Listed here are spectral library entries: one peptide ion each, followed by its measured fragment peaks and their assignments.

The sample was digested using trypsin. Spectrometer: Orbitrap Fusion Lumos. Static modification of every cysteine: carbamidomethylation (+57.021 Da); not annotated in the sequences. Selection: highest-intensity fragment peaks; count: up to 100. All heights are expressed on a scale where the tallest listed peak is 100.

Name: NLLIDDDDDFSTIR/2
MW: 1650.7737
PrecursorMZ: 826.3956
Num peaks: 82
120.081 1 F immonium
129.102 1
136.075 1
141.102 2
143.117 1
155.118 9
171.112 1
175.103 1
175.119 15 y1
183.113 11
183.149 1
185.128 3
199.180 15 internal-LL-CO
200.139 87 a2
201.124 2
203.122 5
211.108 2 b2-NH3
227.102 1
227.176 6 internal-LL
228.134 54 b2
229.115 1
231.116 3
237.160 2
246.127 2
258.145 2
274.120 2
282.181 9
288.201 3 y2
296.195 2
313.223 4 a3
323.207 7 b3-H2O
324.190 7 b3-NH3
330.111 1
341.218 64 b3
346.088 2 internal-DDD
354.218 1
371.229 3
385.153 2
389.250 3 y3
414.268 1
421.121 2
451.267 1
459.254 2 y4-NH3
461.114 3 internal-DDDD
476.282 8 y4
479.261 1
540.747 3
561.244 18
569.262 2
576.140 3
623.351 38 y5
646.299 9
676.270 2
689.226 1
692.486 1
706.433 1
723.209 2
731.350 3
738.376 23 y6
813.328 2
835.401 2 y7-H2O
853.407 22 y7
950.419 1 y8-H2O
968.428 29 y8
1066.442 1
1083.458 38 y9
1141.673 3
1180.479 3 y10-H2O
1181.470 6
1194.535 1
1198.483 100 y10
1208.467 2
1275.587 1
1291.582 15
1295.533 1
1311.567 89 y11
1321.554 4
1351.818 1
1404.667 3
1406.649 1 y12-H2O
1407.632 2 y12-NH3
1424.650 37 y12
Est. probability: 0.99

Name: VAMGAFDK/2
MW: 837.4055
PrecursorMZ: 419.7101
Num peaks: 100
101.071 5 internal-GA-CO
101.107 3 K immonium
102.055 9
104.053 19 M immonium
110.071 3
116.070 2
120.081 11 F immonium
127.086 6
129.066 6 internal-GA
129.102 77 y1-H2O
130.086 15 y1-NH3
133.043 8
136.075 2
143.118 69 a2
147.113 34 y1
158.092 4
169.133 3
171.112 41 b2
175.092 7
175.119 45
189.069 9 internal-MG
197.128 4
197.164 4
199.070 2
203.084 3 internal-AM
209.128 4
214.154 3
215.139 5
217.136 7
224.175 3
225.159 3
226.117 4
226.155 19
240.097 3
242.186 8
243.133 5
244.132 6 y2-H2O
244.165 92
246.130 2
260.106 31 internal-AMG
262.139 45 y2
263.102 9 internal-FD
272.071 6
276.133 7 internal-GAF
289.133 17
290.081 9
303.146 5
307.162 5
331.144 7 internal-AMGA
334.139 4 internal-AFD
357.247 10
379.181 8
384.205 6
391.157 12
399.223 6
403.216 5
404.188 5
407.174 6 internal-MGAF
409.208 35 y3
467.295 4
468.283 7
476.257 3
480.244 16 y4
485.306 5
499.266 2
522.200 10
529.169 3
531.253 5
532.201 2
537.265 80 y5
547.182 3
559.248 2
593.236 3
596.339 2
614.346 4
642.268 3
650.299 3 y6-H2O
660.278 6
668.306 100 y6
677.323 3
684.357 3
724.366 2
739.343 82 y7
757.359 2
770.344 2
771.336 3
773.373 3
774.375 5
788.357 8
790.406 4
856.417 5
874.444 2
883.432 3
884.420 7
886.407 3
901.441 11
903.427 5
904.417 3
1016.507 5
1144.600 11
Est. probability: 0.99

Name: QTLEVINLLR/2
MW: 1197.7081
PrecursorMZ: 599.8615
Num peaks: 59
100.984 2
101.071 6 a1
102.054 7 E immonium
103.498 2
110.071 6
120.080 7
129.066 3
132.926 3
136.086 7
137.792 2
140.070 10
158.093 4 y1-NH3
164.081 13
175.119 24 y1
178.214 6
184.108 15
185.092 14
191.127 3
194.091 7
195.076 5
200.137 4 internal-IN-CO
202.118 7 a2
212.102 27 b2-H2O
213.086 4 b2-NH3
215.137 5 internal-TL
227.104 4
228.134 4 internal-IN
230.113 12 b2
243.133 21 internal-LE
277.165 9
280.165 12
288.202 9 y2
298.175 4
307.177 6
308.158 16
325.189 4 b3-H2O
326.170 9 b3-NH3
340.189 5
401.287 9 y3
412.172 5
427.224 6
454.230 10 b4-H2O
455.217 17 b4-NH3
465.236 4
515.330 37 y4
526.294 5
553.298 7 b5-H2O
616.382 4
628.412 81 y5
727.484 83 y6
838.509 14 y7-H2O
856.524 83 y7
920.460 5
921.463 26
969.608 87 y8
1070.675 9
1071.660 6
1162.697 21
1180.701 100
Est. probability: 0.99

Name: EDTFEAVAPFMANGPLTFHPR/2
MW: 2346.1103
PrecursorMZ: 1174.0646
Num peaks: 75
120.080 10 F immonium
126.733 1
127.567 2
143.594 1
144.093 2
175.118 6 y1
178.191 4
201.086 4 internal-EA
205.038 1
217.082 3 a2
217.133 2 internal-PF-CO
221.128 6 internal-TF-CO
227.065 2 b2-H2O
231.113 2 internal-TF-H2O
245.076 6 b2
245.128 3 internal-PF
246.818 2
249.122 6 internal-TF
268.639 2
272.171 15 y2
277.117 9 internal-FE
310.102 5
328.114 9 b3-H2O
346.132 6
348.155 10 internal-FEA
372.139 3
376.174 2
378.166 6 internal-TFE
409.231 7 y3
415.186 2
417.162 2
429.177 4
447.194 5
449.202 6 internal-TFEA
457.165 3
465.197 2 a4
475.181 9 b4-H2O
493.191 3 b4
528.198 3
546.215 3
556.298 3 y4
564.228 4
586.213 2
600.273 2
604.224 4 b5-H2O
618.277 2
622.234 5 b5
675.263 10 b6-H2O
693.273 14 b6
720.285 2
742.862 2
743.370 3
747.315 2
764.320 2
774.328 3 b7-H2O
778.909 2
792.337 3 b7
867.476 3 y7
868.497 2
924.504 14 y8
928.478 3
1038.546 14 y9
1109.585 15 y10
1214.586 3
1240.608 6
1241.630 4
1387.662 4
1388.694 2
1424.693 2
1467.723 10 y13-NH3
1484.742 100 y13
1486.728 14
1555.779 52 y14
1654.849 10 y15
1725.906 3
Est. probability: 0.99

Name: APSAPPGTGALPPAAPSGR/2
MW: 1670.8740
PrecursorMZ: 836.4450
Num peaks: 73
141.102 3 a2
148.136 1
169.097 3 b2
172.071 1
175.118 6 y1
183.112 2
200.139 1
211.107 2
228.134 11 a3
238.118 6 b3-H2O
246.090 3
254.161 2
255.145 2
256.129 7 b3
271.139 2
272.171 100
282.178 1 internal-ALP
299.169 2 a4
303.110 2
309.153 3 b4-H2O
327.165 5 b4
337.187 1 internal-PPAA
353.180 2 internal-PSAP
359.172 2
360.132 2
376.706 2
384.187 2 internal-PGTGA
396.225 1 a5
406.208 1 b5-H2O
410.201 1 internal-PPGTG
416.224 3 y4
417.156 2
424.217 1 b5
454.175 2
456.190 1
469.273 1
471.205 1
481.240 2 internal-PPGTGA
482.172 2
487.257 2 y5
488.224 1
497.272 2 y11 2+
499.199 1
513.212 2
566.329 3
567.255 2
584.280 1
594.326 6
642.356 2
655.350 3 y7
665.351 1
735.380 2 y8-NH3
752.403 34 y8
756.389 1
843.432 5
865.489 4 y9
902.498 1
930.471 6
936.522 1 y10
993.543 5 y11
1027.476 2
1044.512 11
1094.597 1 y12
1143.561 1
1151.607 5 y13
1187.590 1
1200.580 3
1248.664 24 y14
1314.632 2
1327.709 3 y15-H2O
1345.720 79 y15
1503.777 1 y17
1504.759 1
Est. probability: 0.99